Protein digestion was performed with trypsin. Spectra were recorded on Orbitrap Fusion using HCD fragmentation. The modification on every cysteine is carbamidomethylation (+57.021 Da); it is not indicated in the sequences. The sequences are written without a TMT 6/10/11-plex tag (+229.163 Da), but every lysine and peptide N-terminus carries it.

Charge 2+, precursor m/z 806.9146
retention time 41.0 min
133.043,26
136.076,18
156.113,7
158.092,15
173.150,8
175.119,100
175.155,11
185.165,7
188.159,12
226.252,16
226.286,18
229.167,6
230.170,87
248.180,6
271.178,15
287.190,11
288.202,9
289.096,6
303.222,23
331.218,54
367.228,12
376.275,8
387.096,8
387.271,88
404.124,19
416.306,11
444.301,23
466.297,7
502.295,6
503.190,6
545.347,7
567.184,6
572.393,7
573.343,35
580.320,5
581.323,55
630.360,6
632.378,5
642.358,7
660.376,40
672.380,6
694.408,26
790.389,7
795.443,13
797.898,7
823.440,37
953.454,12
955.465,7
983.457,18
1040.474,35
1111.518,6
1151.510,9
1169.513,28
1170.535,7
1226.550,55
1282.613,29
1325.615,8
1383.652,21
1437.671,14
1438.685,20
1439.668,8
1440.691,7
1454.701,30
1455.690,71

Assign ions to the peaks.
imm. C(cam) (133.04); imm. Y (136.08); y1-NH3 (158.09); y1 (175.12); intact tag (230.17); y2-NH3 (271.18); y2 (288.20); int(CQ) (289.10); a1 (303.22); b1 (331.22); y3 (387.27); int(CQD) (404.12); a2 (416.31); b2 (444.30); y4 (502.30); int(CQDV) (503.19); a3 (545.35); int(YCQD) (567.18); b3 (573.34); y5 (630.36); a4 (632.38); b4-H2O (642.36); b4 (660.38); y6 (790.39); a5 (795.44); prec-H2O^2+ (797.90); b5 (823.44); y7 (953.45); b6 (983.46); y8 (1040.47); b7 (1111.52); y9-H2O (1151.51); y9 (1169.51); b8 (1226.55); y10 (1282.61); b9 (1325.62); b10 (1438.69)

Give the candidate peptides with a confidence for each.
TIESYCQDVLR
Confidence in the match: very strong

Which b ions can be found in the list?
b1, b2, b3, b4, b5, b6, b7, b8, b9 and b10.

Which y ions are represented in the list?
y1, y2, y3, y4, y5, y6, y7, y8, y9 and y10.

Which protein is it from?
Guanine nucleotide-binding protein-like 3-like protein (GNL3L, Q9NVN8), residues 84 to 94.

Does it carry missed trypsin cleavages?
There are none.